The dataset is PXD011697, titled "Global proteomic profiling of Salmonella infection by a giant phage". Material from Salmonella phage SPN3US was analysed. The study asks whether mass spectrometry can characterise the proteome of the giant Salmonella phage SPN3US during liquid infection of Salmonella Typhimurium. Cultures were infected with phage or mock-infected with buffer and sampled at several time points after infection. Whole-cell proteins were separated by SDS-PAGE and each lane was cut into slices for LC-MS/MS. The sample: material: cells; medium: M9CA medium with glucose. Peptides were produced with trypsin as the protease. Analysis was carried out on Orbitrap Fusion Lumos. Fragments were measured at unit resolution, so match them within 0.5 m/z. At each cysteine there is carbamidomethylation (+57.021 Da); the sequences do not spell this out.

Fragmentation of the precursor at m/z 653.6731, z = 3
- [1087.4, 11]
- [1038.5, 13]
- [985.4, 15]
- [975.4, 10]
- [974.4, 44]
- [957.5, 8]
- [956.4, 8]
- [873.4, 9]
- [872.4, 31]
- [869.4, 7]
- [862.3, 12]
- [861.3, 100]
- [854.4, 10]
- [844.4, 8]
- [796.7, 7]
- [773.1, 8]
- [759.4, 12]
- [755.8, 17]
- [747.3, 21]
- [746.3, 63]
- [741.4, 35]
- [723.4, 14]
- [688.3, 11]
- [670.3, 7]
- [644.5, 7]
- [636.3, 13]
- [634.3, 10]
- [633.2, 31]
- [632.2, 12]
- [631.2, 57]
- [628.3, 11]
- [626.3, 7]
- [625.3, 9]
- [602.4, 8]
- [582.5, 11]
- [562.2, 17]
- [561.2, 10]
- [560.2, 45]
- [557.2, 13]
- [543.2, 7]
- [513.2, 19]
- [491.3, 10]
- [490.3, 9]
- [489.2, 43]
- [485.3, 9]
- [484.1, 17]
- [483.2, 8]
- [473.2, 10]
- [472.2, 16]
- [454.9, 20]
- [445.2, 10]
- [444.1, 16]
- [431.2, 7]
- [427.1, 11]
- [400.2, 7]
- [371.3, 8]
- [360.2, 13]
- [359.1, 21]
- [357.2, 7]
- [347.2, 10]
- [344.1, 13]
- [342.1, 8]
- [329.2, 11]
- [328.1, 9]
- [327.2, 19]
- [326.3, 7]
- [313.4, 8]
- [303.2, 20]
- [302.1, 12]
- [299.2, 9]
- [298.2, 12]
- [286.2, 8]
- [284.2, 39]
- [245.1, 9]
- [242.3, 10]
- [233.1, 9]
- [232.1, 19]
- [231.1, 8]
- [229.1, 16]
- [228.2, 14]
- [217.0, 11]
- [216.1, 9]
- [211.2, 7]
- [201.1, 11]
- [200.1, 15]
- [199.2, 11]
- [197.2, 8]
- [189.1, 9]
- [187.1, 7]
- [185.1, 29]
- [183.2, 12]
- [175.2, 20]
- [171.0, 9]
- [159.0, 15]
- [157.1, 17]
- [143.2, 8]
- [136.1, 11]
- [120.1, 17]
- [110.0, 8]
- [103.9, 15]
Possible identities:
* IAISQLDMLLDDAAWQR	99%
Mods: none
Formula: C86H139N23O27S
Theoretical neutral mass: 1957.9931 Da
Backbone bonds with an ion: 14 of 16
Order not fixed by the main ion series: I1-A2, S4-Q5
Matched peaks:
m/z 103.9: M immonium
m/z 157.1: a2 or y1-H2O
m/z 159.0: W immonium
m/z 175.2: y1
m/z 185.1: b2
m/z 245.1: y3^2+
m/z 298.2: b3
m/z 303.2: y2
m/z 357.2: a4
m/z 431.2: y7^2+
m/z 472.2: y3-NH3
m/z 489.2: y3
m/z 490.3: y3 M+1
m/z 513.2: b5
m/z 543.2: y4-NH3
m/z 560.2: y4
m/z 561.2: y4 M+1
m/z 626.3: b6
m/z 631.2: y5
m/z 632.2: y5 M+1
m/z 723.4: b7-H2O
m/z 741.4: b7
m/z 746.3: y6
m/z 747.3: y6 M+1
m/z 861.3: y7
m/z 862.3: y7 M+1
m/z 872.4: b8
m/z 873.4: b8 M+1
m/z 956.4: y8-H2O
m/z 974.4: y8
m/z 975.4: y8 M+1
m/z 985.4: b9
m/z 1087.4: y9